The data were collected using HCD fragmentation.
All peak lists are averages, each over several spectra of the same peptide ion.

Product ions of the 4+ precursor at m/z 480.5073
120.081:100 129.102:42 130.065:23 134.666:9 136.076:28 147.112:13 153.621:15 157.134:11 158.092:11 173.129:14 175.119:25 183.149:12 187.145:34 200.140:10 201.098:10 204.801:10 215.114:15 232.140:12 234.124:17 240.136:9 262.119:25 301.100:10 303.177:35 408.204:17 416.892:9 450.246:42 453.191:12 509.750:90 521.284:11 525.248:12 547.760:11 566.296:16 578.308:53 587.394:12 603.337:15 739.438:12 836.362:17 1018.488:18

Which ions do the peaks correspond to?
y1 (175.119) | y2 (232.140) | y3 (303.177) | y4 (450.246) | y5 (521.284) | y6 (578.308) | b4 (603.337) | b7 (1018.488) | b7²⁺ (509.750) | b8²⁺ (566.296) | y1-NH3 (158.092) | y2-NH3 (215.114) | immonium F (120.081) | immonium Y (136.076)

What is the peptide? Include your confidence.
1. RFWLHYDLPLGAFAGR: almost certain

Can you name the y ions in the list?
y1, y2, y3, y4, y5 and y6.

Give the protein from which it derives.
Glycogen debranching enzyme (glgX, P15067), residues 402 to 417.